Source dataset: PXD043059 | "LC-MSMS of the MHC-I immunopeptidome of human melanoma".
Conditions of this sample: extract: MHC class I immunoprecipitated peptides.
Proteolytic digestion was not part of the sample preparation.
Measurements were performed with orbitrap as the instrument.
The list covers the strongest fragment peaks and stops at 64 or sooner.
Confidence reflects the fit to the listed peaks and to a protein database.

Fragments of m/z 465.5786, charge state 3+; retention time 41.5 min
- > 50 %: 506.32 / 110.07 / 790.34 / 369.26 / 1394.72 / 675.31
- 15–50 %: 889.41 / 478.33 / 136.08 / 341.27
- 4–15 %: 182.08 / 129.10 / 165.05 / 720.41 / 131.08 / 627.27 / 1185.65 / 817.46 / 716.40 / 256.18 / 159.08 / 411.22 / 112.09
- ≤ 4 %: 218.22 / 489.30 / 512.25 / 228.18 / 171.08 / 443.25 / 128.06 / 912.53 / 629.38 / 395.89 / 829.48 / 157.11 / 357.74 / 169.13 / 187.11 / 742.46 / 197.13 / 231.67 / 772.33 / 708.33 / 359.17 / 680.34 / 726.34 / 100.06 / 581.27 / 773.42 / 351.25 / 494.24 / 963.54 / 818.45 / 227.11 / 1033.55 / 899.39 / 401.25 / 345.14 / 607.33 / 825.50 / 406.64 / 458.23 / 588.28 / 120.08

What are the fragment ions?
y1 at 182.08, y2 at 345.14, y4 at 588.28, y5 at 675.31, y6 at 790.34, y7 at 889.41, b2 at 256.18, b3 at 369.26, b4 at 506.32, b6 at 720.41, b8 at 963.54, b10²⁺ at 607.33, y6-H2O at 772.33, b2-NH3²⁺ at 120.08, b3-H2O at 351.25, b4-NH3 at 489.30, b9-NH3 at 1033.55, a2 at 228.18, a3 at 341.27, a4 at 478.33, p at 1394.72, internal DSR at 359.17, internal VDSR at 458.23, internal SRSY at 494.24, immonium H at 110.07, immonium R-NH3 at 112.09, immonium Y at 136.08

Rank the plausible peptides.
RVLHVDSRSYY [0.99]

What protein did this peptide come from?
Rab proteins geranylgeranyltransferase component A 1 (CHM, P24386), residues 33 to 43.

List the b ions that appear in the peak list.
b2, b3, b4, b6, b8 and b10.

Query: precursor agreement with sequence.
Computed m/z 465.5774, giving +2.7 ppm error.